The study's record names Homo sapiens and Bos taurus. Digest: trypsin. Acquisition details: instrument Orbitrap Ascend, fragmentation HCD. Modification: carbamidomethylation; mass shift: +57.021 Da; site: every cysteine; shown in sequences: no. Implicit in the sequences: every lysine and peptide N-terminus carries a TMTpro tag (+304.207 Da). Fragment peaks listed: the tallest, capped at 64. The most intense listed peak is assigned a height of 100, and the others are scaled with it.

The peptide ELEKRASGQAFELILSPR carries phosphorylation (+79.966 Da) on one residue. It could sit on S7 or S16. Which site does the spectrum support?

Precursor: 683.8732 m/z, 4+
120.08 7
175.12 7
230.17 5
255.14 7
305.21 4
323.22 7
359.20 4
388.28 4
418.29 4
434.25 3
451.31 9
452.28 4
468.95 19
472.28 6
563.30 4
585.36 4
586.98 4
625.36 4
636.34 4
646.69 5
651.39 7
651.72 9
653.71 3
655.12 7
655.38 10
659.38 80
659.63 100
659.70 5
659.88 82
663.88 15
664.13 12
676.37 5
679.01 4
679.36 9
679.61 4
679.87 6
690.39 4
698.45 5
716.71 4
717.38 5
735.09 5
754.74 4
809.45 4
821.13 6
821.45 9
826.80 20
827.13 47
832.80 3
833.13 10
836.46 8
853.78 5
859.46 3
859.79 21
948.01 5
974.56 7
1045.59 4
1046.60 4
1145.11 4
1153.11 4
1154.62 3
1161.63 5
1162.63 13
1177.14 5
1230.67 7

What is seen for y4 at 472.28, y8 at 974.56 and y11 at 1230.67 fits S7 and does not fit S16. Position of the modification: S7. Written out: ELEKRAS(ph)GQAFELILSPR.

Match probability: 99%
Identified fragments:
- y1, 175.12
- y3, 359.20
- y4, 472.28
- y5, 585.36
- y6, 698.45
- y8, 974.56
- y9, 1045.59
- y11, 1230.67
- b1, 434.25
- b3, 676.37
- b9+++, 563.30
- b10+++, 586.98
- b12+++, 679.01
- b13+++, 716.71
- y2-NH3, 255.14
- parent-H3PO4++++, 659.38
- parent-NH3++++, 679.61
- imm. F, 120.08
- whole tag, 305.21
- parent-H3PO4++++ isotope, 659.63
- parent-H3PO4++++ 2nd isotope, 659.88
- parent-NH3++++ isotope, 679.87